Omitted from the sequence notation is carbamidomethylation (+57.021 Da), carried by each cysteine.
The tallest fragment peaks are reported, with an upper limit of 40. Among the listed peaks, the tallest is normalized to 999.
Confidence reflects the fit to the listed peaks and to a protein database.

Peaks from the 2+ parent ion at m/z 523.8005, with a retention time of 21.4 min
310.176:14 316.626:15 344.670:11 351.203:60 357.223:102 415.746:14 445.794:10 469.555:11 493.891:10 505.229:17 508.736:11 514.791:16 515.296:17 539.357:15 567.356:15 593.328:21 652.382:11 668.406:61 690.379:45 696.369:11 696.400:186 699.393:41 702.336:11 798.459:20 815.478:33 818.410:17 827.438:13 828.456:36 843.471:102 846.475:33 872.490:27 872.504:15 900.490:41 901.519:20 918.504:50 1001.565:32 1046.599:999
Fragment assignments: 351.203 is y3 +FGK, 593.328 is y5 +LE, 690.379 is y6 +P, 846.475 is y7 +R, 357.223 is b3 +TVR, 567.356 is b5 +PL, 696.400 is b6 +E, 843.471 is b7 +F, 900.490 is b8 +G, 668.406 is a6, 815.478 is a7, 872.490 is a8, 514.791 is parent-H2O²⁺, 1046.599 is parent, 515.296 is parent-H2O²⁺ iso1
Candidates:
1. TVRPLEFGK - 0.99
PTMs: none; Mass error: -5.3 ppm; Species: Caulobacter vibrioides; Neutral mass: 1045.586 Da; Order not shown by the fragments: T1-V2

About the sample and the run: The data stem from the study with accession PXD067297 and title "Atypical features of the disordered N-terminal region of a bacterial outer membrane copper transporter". This one is from Caulobacter vibrioides NA1000. The digestion used trypsin. Acquisition was done on timsTOF Pro.